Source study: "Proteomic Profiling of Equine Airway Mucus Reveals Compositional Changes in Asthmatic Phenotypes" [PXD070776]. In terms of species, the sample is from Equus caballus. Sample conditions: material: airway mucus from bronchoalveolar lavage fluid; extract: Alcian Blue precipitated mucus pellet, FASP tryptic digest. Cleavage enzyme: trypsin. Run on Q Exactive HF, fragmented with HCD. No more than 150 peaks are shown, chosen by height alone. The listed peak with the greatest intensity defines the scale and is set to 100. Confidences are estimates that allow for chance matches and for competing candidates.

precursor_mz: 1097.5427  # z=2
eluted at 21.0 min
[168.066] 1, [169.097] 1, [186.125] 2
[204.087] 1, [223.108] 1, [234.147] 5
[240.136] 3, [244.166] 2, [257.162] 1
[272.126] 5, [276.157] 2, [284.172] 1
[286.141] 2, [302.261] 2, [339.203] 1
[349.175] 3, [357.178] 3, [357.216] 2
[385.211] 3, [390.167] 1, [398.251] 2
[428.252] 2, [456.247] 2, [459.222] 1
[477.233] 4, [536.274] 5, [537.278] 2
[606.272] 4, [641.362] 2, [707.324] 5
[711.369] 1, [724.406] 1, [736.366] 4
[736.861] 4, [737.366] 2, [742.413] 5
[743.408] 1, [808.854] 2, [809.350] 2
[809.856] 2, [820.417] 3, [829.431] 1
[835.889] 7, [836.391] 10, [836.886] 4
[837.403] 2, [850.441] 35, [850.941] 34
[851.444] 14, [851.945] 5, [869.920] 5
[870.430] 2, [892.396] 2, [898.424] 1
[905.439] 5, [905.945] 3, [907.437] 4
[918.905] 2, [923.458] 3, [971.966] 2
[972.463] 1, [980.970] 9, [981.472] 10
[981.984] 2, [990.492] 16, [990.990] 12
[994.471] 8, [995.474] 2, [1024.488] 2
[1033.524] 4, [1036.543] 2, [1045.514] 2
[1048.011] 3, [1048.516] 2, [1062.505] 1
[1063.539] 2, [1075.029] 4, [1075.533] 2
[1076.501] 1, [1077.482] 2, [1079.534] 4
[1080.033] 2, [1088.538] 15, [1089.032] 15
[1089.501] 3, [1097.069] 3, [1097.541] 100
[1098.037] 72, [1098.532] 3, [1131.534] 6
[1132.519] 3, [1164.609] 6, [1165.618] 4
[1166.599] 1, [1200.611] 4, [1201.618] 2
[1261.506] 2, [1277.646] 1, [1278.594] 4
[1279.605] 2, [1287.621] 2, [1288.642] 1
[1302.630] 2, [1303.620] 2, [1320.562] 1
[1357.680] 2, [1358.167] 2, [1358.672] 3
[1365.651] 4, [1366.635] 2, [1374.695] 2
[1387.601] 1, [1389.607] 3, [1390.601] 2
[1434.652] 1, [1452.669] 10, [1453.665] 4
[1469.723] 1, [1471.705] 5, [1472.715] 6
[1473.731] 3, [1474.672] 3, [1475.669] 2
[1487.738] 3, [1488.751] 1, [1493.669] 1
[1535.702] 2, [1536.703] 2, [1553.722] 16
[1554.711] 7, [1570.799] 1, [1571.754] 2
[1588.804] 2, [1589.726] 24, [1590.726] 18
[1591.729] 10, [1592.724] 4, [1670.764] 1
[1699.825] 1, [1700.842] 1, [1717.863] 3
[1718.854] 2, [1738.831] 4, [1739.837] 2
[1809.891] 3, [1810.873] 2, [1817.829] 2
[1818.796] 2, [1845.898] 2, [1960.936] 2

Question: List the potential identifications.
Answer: VDGLAK[Carbamidomethyl]TSSFHSSLTEQDSK
Estimated confidence: 90%

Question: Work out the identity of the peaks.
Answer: 234.15 = y(2) +SK | 349.18 = y(3) +D | 477.23 = y(4) +Q | 606.27 = y(5) +E | 707.32 = y(6) +T | 820.42 = y(7) +L | 907.44 = y(8) +S | 994.47 = y(9) +S | 1131.53 = y(10) +H | 1278.59 = y(11) +F | 1365.65 = y(12) +S | 1452.67 = y(13) +S | 1553.72 = y(14) +T | 1738.83 = y(15) +K[Carbamidomethyl] | 869.92 = y(15)(2+) | 1809.89 = y(16) +A | 905.44 = y(16)(2+) | 990.49 = y(18)(2+) +GL | 1048.01 = y(19)(2+) +D | 272.13 = b(3) +VDG | 385.21 = b(4) +L | 456.25 = b(5) +A | 641.36 = b(6) +K[Carbamidomethyl] | 742.41 = b(7) +T | 1063.54 = b(10) +SSF | 1200.61 = b(11) +H | 1287.62 = b(12) +S | 1487.74 = b(14) +SL | 1588.80 = b(15) +T | 1717.86 = b(16) +E | 1845.90 = b(17) +Q | 923.46 = b(17)(2+) | 1960.94 = b(18) +D | 980.97 = b(18)(2+) | 1024.49 = b(19)(2+) +S | 459.22 = y(4)-H2O | 1434.65 = y(13)-H2O | 1535.70 = y(14)-H2O | 1536.70 = y(14)-NH3 | 724.41 = b(7)-H2O | 1469.72 = b(14)-H2O | 1570.80 = b(15)-H2O | 1571.75 = b(15)-NH3 | 1699.83 = b(16)-H2O | 971.97 = b(18)-H2O(2+) | 357.22 = a(4) | 428.25 = a(5) | 1088.54 = precursor-H2O(2+) | 1097.54 = precursor(2+) | 257.16 = internal AK[Carbamidomethyl] | 286.14 = internal DGL | 357.18 = internal DGLA | 905.95 = y(16)(2+) M+1 | 972.46 = b(18)-H2O(2+) M+1 | 981.47 = b(18)(2+) M+1 | 990.99 = y(18)(2+) M+1 | 995.47 = y(9) M+1 | 1048.52 = y(19)(2+) M+1 | 1089.03 = precursor-H2O(2+) M+1 | 1098.04 = precursor(2+) M+1 | 1098.53 = precursor(2+) M+2 | 1201.62 = b(11) M+1 | 1279.61 = y(11) M+1 | 1453.67 = y(13) M+1 | 1488.75 = b(14) M+1 | 1700.84 = b(16)-H2O M+1 | 1718.85 = b(16) M+1 | 1739.84 = y(15) M+1

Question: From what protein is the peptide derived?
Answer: Ig-like domain-containing protein (A0A3Q2LJM7), residues 80 to 99 (not unique: other genes encoding it, 3).